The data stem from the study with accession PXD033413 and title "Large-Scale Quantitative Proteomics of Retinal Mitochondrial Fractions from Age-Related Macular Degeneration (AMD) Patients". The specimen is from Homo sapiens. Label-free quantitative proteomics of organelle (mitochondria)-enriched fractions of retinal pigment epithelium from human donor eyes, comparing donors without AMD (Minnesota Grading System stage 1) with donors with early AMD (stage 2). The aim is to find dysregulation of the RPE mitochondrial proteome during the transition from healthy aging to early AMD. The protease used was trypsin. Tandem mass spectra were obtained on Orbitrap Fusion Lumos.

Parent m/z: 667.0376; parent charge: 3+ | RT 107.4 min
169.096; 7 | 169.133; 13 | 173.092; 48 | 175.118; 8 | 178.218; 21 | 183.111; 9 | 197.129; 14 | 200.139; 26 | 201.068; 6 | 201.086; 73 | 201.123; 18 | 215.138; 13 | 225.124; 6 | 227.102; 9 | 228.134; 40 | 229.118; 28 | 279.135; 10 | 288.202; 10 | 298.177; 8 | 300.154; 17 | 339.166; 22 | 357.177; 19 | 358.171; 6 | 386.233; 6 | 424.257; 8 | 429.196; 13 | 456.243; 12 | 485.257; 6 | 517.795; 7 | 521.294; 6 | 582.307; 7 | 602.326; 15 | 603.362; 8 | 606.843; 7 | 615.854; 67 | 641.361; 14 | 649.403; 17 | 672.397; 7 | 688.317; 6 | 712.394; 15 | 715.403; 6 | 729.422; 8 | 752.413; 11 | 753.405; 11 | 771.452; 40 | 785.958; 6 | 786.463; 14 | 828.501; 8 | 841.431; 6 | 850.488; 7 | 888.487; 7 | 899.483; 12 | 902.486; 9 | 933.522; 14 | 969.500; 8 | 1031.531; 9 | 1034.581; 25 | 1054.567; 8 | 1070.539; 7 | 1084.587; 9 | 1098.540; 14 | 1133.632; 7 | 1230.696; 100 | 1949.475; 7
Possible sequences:
- AEVEINIPVTFHGLFK[+57.0215]K | 0.60
- AEVEINIPVTFHGLFKK[+57.0215] | 0.10
- another sequence or form | 0.30
The fragments leave the site open.
Neutral mass: 1998.091 Da
Fragment assignments (top candidate):
169.096; 7 <unassigned> | 169.133; 13 <int. PV-CO> | 173.092; 48 <a2> | 175.118; 8 <unassigned> | 178.218; 21 <unassigned> | 183.111; 9 <int. VT-H2O> | 197.129; 14 <int. PV> | 200.139; 26 <int. IN-CO> | 201.068; 6 <unassigned> | 201.086; 73 <b2> | 201.123; 18 <int. VT> | 215.138; 13 <unassigned> | 225.124; 6 <unassigned> | 227.102; 9 <unassigned> | 228.134; 40 <int. IN> | 229.118; 28 <int. EV> | 279.135; 10 <unassigned> | 288.202; 10 <unassigned> | 298.177; 8 <int. PVT> | 300.154; 17 <b3> | 339.166; 22 <int. EIN-H2O> | 357.177; 19 <int. EIN> | 358.171; 6 <unassigned> | 386.233; 6 <unassigned> | 424.257; 8 <int. NIPV> | 429.196; 13 <b4> | 456.243; 12 <int. VEIN> | 485.257; 6 <unassigned> | 517.795; 7 <y8^2> | 521.294; 6 <unassigned> | 582.307; 7 <int. PVTFH> | 602.326; 15 <unassigned> | 603.362; 8 <unassigned> | 606.843; 7 <y10-H2O^2> | 615.854; 67 <y10^2> | 641.361; 14 <unassigned> | 649.403; 17 <y5> | 672.397; 7 <y11^2> | 688.317; 6 <unassigned> | 712.394; 15 <unassigned> | 715.403; 6 <unassigned> | 729.422; 8 <y12^2> | 752.413; 11 <unassigned> | 753.405; 11 <unassigned> | 771.452; 40 <unassigned> | 785.958; 6 <y13^2> | 786.463; 14 <y6> | 828.501; 8 <unassigned> | 841.431; 6 <unassigned> | 850.488; 7 <y14^2> | 888.487; 7 <unassigned> | 899.483; 12 <unassigned> | 902.486; 9 <unassigned> | 933.522; 14 <y7> | 969.500; 8 <unassigned> | 1031.531; 9 <unassigned> | 1034.581; 25 <y8> | 1054.567; 8 <unassigned> | 1070.539; 7 <unassigned> | 1084.587; 9 <unassigned> | 1098.540; 14 <unassigned> | 1133.632; 7 <y9> | 1230.696; 100 <y10> | 1949.475; 7 <unassigned>